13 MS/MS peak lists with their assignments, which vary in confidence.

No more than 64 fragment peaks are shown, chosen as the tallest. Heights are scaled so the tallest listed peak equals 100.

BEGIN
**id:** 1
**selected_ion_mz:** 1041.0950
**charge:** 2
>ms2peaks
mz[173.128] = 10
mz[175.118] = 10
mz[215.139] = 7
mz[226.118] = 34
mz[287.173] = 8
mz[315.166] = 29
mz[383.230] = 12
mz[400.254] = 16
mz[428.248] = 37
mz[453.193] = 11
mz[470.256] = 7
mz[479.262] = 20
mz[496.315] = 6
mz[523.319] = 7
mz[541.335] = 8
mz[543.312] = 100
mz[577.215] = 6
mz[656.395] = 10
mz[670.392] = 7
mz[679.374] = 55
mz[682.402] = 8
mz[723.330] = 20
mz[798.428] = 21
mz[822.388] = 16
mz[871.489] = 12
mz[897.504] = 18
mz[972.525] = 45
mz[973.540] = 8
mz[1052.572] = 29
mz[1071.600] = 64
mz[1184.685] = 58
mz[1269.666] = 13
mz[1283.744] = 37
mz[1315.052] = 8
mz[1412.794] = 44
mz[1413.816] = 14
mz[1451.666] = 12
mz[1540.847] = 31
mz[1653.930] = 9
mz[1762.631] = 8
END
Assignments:
- 543.31: y5+
- 656.40: y6+
- 871.49: y8+
- 972.53: y9+
- 1071.60: y10+
- 1184.69: y11+
- 1283.74: y12+
- 1412.79: y13+
- 1540.85: y14+
- 1653.93: y15+
- 315.17: b4+
- 428.25: b5+
- 541.34: b6+
- 798.43: b8+
- 897.50: b9+
- 523.32: b6-H2O+
- 173.13: a2+
- 400.25: a5+
- 215.14: int TL
- 470.26: int LQEV
Call: LSGGLLQEVIVTNTLPVAEK [high]
Order not shown by the fragments: L1-G4, N13-T14, P16-K20

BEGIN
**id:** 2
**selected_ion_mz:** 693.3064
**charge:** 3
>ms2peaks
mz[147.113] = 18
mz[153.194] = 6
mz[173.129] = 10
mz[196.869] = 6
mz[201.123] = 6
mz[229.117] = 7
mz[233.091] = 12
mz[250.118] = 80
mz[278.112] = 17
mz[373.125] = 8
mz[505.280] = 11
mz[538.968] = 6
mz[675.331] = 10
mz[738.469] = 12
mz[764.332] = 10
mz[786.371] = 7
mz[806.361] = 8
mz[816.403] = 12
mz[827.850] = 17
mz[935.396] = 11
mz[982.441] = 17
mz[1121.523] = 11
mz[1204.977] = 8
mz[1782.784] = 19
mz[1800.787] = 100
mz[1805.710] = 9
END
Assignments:
- 147.11: y1+
- 982.44: y16++
- 278.11: b2+
- 1800.79: b15+
- 1782.78: y15-H2O+
- 250.12: a2+
- 201.12: int VE-CO
- 229.12: int VE
Call: NYASSSWC(cam)M(ox)NELVEIMK [low] or NYASSSWC(cam)MNELVEIM(ox)K [very low]
The site of the modification is ambiguous.

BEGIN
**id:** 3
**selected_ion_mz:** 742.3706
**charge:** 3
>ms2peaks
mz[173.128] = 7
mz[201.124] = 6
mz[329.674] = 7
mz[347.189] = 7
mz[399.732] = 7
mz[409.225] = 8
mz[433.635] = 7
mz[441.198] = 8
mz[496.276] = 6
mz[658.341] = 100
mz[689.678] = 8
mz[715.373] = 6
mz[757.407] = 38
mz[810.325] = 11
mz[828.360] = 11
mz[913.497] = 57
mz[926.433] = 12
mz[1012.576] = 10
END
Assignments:
- 347.19: y3+
- 658.34: y6+
- 329.67: y6++
- 757.41: y7+
- 913.50: y9+
- 1012.58: y10+
- 926.43: b8+
- 201.12: y2-NH3+
- 810.33: b7-NH3+
- 441.20: int PVDE
Call: TSDNFVYVASEVGVVPVDEAK [fairly high]
Order not shown by the fragments: T1-V8, A9-E11, G13-V14, P16-D18, E19-K21

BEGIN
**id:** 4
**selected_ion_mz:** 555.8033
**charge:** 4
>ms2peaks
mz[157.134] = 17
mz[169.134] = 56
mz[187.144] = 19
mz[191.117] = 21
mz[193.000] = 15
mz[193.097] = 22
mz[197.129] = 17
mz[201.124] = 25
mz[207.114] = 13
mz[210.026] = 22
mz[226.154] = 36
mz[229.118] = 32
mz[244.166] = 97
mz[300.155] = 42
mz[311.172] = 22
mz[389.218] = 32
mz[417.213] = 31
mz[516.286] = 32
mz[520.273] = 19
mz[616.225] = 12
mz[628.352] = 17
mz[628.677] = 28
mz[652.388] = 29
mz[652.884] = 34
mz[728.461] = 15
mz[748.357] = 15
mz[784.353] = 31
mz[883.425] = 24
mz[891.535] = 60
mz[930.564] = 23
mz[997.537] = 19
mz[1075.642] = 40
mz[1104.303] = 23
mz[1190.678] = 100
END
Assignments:
- 244.17: y2+
- 728.46: y6+
- 891.54: y7+
- 1075.64: y9+
- 1190.68: y10+
- 652.39: y11++
- 417.21: b4+
- 516.29: b5+
- 226.15: y2-H2O+
- 389.22: a4+
- 300.16: int DAL
- 311.17: int PVN
- 520.27: int YEKV
- 652.88: y11++ M+1
Call: VGYPVNTDALDALYEKVKPK [fairly high]
Order not shown by the fragments: V1-P4, N6-A9, A12-L13, E15-K18, P19-K20

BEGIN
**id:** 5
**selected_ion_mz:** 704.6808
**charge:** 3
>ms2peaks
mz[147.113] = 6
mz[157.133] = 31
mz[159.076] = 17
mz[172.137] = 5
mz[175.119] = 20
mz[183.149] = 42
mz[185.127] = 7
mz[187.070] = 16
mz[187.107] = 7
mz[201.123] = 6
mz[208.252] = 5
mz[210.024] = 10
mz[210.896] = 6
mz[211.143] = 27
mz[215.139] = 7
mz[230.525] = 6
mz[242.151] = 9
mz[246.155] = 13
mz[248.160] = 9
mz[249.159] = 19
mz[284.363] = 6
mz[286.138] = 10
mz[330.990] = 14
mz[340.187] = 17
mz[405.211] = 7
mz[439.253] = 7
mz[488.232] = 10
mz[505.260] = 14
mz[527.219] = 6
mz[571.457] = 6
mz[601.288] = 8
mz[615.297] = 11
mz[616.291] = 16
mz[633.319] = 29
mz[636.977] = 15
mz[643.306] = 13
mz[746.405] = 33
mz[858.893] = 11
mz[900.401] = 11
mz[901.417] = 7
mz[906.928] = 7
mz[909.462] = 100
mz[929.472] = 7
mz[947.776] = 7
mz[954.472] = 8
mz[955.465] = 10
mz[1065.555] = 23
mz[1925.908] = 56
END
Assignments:
- 147.11: y1+
- 248.16: y2+
- 505.26: y4+
- 633.32: y5+
- 746.41: y6+
- 909.46: y7+
- 1065.56: y9+
- 187.07: b2+
- 900.40: b10+
- 488.23: y4-NH3+
- 616.29: y5-NH3+
- 954.47: y18-H2O++
- 159.08: a2+
- 286.14: int LGD
- 405.21: int YIQ
Call: DASGNAVLGDFGVYIQQETK [fairly high]
Order not shown by the fragments: D1-A2, S3-D10, G12-V13, Q17-E18

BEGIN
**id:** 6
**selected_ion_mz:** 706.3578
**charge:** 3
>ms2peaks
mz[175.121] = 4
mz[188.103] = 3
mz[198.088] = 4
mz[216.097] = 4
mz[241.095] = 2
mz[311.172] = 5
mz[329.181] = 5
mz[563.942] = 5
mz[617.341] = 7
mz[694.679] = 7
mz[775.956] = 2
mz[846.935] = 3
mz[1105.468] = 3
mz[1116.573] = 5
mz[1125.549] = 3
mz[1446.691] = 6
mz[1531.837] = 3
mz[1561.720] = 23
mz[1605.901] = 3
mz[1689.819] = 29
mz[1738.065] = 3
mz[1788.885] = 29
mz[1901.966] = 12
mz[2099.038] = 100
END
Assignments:
- 175.12: y1+
- 617.34: y5+
- 1116.57: y9+
- 1446.69: y12+
- 1561.72: y13+
- 1689.82: y14+
- 1788.89: y15+
- 1901.97: y16+
- 216.10: b2+
- 329.18: b3+
- 198.09: b2-H2O+
- 311.17: b3-H2O+
- 188.10: a2+
Call: QSIVKDQSDREVDVTQNR [fairly high]
Order not shown by the fragments: Q1-S2, Q7-D9, R10-D13, V14-N17

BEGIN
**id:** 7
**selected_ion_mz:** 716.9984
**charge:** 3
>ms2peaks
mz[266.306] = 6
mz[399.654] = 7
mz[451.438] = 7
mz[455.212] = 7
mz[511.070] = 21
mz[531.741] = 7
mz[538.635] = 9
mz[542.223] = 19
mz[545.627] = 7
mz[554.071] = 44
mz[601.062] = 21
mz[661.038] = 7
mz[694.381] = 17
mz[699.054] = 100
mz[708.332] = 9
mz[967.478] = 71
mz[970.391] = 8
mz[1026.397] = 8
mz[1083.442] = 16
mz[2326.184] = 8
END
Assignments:
- 694.38: y6+
- 967.48: y9+
- 1026.40: b8+
- 1083.44: b9+
- 542.22: b9++
Call: RGQM(ox)FDM(ox)QGVGSEGTTFLR [low]

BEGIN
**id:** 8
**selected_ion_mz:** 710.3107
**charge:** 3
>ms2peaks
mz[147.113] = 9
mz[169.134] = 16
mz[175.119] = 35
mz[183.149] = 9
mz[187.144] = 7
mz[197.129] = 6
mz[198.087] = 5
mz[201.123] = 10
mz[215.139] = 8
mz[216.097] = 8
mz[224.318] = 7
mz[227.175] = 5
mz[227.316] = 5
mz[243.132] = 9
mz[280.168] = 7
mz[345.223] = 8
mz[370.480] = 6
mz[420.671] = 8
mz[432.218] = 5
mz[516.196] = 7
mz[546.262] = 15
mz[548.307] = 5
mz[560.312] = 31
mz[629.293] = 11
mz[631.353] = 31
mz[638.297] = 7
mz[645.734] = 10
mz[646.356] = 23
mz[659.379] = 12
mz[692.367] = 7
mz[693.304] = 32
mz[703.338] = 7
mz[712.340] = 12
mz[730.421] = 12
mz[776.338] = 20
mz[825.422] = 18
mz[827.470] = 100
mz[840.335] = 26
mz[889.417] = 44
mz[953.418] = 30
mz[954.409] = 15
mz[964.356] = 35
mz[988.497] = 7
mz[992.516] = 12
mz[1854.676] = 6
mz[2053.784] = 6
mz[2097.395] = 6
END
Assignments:
- 175.12: y1+
- 432.22: y3+
- 546.26: y4+
- 693.30: y5+
- 840.34: y6+
- 420.67: y6++
- 953.42: y7+
- 516.20: b5+
- 964.36: b9+
- 776.34: y6-CH4SO+
- 889.42: y7-CH4SO+
Call: VGEDDFGDELVLM(ox)M(ox)NQER [fairly high]
Order not shown by the fragments: V1-D5, F6-E9, L10-V11, Q16-E17

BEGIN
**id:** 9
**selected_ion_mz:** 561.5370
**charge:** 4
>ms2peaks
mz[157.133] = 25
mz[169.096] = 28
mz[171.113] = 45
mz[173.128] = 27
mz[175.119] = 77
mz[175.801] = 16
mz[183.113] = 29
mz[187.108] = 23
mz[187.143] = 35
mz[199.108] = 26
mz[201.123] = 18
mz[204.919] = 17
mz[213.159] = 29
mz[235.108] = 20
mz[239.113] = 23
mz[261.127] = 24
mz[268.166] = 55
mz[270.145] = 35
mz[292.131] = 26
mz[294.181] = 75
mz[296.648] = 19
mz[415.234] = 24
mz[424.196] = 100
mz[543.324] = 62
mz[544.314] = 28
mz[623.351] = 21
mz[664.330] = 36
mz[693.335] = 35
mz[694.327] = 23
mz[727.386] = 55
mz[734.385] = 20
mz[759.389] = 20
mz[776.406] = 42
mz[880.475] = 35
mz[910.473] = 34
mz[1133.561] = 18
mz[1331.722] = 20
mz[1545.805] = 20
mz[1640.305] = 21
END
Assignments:
- 175.12: y1+
- 727.39: y13++
- 910.47: y17++
- 239.11: b2+
- 424.20: b4+
- 261.13: b5++
- 296.65: b6++
- 693.34: b7+
- 270.15: int PAT
Call: THGQPATPTTLGKEM(ox)ANFAVR [fairly high]
Order not shown by the fragments: T1-H2, G3-Q4, T9-V20

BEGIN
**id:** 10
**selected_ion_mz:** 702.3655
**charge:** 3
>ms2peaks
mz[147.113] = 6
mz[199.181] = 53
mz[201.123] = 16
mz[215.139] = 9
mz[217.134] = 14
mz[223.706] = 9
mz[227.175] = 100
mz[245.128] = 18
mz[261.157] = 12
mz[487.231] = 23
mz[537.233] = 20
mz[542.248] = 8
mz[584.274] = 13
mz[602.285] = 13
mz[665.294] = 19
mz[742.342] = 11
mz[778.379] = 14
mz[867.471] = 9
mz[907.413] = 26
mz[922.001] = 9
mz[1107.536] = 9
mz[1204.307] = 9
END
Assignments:
- 147.11: y1+
- 537.23: y4+
- 665.29: y5+
- 778.38: y6+
- 907.41: y7+
- 1107.54: y9+
- 227.18: b2+
- 199.18: a2+
- 201.12: int SI
- 217.13: int PF-CO
- 245.13: int PF
- 261.16: int FL
- 602.29: int PFLED
Call: LLVPFLEDASIELQNM(ox)EK [fairly high]
Order not shown by the fragments: V3-A9, S10-I11, N15-E17

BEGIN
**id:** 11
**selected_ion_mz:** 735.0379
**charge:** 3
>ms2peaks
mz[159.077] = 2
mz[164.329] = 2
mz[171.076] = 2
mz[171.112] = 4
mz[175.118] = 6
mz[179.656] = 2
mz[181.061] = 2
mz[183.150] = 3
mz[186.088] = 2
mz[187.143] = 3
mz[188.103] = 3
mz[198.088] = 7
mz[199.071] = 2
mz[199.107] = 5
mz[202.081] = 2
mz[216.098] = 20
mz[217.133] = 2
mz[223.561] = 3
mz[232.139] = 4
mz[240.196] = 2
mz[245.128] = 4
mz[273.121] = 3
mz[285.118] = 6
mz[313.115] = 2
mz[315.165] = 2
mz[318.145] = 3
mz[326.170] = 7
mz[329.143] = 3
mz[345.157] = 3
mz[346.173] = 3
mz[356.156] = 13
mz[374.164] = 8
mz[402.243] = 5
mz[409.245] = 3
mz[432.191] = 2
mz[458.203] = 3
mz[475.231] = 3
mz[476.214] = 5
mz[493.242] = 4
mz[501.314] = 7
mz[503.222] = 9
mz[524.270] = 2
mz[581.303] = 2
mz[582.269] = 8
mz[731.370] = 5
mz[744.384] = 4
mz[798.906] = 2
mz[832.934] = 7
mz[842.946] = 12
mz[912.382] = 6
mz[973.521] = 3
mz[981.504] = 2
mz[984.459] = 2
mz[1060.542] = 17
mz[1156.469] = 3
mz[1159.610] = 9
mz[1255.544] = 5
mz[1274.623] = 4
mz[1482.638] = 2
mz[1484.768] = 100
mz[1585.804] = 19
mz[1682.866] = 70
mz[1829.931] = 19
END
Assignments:
- 175.12: y1+
- 232.14: y2+
- 402.24: y4+
- 501.31: y5+
- 731.37: y7+
- 973.52: y9+
- 1060.54: y10+
- 1159.61: y11+
- 1274.62: y12+
- 1484.77: y14+
- 1585.80: y15+
- 1682.87: y16+
- 1829.93: y17+
- 159.08: b2+
- 273.12: b3+
- 374.16: b4+
- 832.93: y16-H2O++
- 356.16: b4-H2O+
- 503.22: b5-H2O+
- 245.13: a3+
- 346.17: a4+
- 171.11: int VA
- 188.10: int NT-CO
- 198.09: int NT-H2O
- 199.11: int PT
- 202.08: int SN
- 216.10: int NT
- 326.17: int PLD
- 409.25: int PTPL
- 524.27: int PTPLD
Call: ASNTFPTPLDVSNKDDVAVGR [high]
Order not shown by the fragments: A1-S2, P8-L9, N13-K14, A18-V19

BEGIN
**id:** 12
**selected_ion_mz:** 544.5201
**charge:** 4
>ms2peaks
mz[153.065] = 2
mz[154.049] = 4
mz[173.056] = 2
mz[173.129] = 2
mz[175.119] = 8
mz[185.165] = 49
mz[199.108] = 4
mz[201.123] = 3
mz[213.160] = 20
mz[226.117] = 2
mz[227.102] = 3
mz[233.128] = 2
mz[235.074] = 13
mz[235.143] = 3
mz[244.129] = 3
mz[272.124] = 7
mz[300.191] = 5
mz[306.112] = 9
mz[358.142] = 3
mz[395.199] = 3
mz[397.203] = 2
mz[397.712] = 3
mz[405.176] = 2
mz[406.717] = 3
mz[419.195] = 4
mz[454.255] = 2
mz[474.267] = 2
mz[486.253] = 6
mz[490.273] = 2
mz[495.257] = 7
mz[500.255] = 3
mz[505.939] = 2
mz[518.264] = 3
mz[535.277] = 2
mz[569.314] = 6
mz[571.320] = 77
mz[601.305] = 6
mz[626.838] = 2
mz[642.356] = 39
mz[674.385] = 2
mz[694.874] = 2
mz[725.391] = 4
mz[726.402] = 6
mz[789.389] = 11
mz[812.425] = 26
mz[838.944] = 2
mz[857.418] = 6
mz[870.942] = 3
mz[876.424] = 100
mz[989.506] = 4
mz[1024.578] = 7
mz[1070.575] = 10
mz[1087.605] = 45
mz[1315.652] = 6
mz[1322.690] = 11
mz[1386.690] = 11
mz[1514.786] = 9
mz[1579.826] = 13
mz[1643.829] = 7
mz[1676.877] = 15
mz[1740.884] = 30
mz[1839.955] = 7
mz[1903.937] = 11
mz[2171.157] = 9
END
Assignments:
- 175.12: y1+
- 601.31: y11++
- 1315.65: y12+
- 1386.69: y13+
- 1514.79: y14+
- 1643.83: y15+
- 1740.88: y16+
- 870.94: y16++
- 1903.94: y17+
- 173.06: b2+
- 272.12: b3+
- 153.07: y2-NH3++
- 1322.69: y13-CH4SO+
- 1579.83: y15-CH4SO+
- 1676.88: y16-CH4SO+
- 838.94: y16-CH4SO++
- 1839.96: y17-CH4SO+
- 244.13: a3+
Call: DGVYPEKANPGREGVGLNM(ox)R [fairly high]
Order not shown by the fragments: D1-G2, P10-M19

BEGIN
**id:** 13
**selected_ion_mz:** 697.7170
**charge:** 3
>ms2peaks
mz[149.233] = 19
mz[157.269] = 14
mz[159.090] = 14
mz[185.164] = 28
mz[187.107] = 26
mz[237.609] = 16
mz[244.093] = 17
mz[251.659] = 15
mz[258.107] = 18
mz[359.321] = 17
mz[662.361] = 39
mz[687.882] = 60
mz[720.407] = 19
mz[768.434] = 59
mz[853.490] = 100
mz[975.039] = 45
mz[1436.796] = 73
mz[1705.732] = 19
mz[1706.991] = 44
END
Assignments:
- 662.36: y11++
- 1436.80: y12+
- 853.49: y15++
- 975.04: y17++
- 258.11: b3+
- 768.43: b8+
- 244.09: int DQ
Call: AADQGLVILQSPTVGYFRR [fairly high]
Order not shown by the fragments: G5-V7, L9-R19

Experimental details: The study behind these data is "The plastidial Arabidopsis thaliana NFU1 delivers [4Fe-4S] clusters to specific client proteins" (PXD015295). Derived from Arabidopsis thaliana. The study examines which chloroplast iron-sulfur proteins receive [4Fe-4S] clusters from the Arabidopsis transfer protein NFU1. Experimental condition: material: seedlings; time: 14 days; extract: anti-GFP co-immunoprecipitate. Digestion was done with trypsin. Source instrument: Q Exactive. Processing: isotope clusters collapsed and converted to charge 1; other peaks left as measured.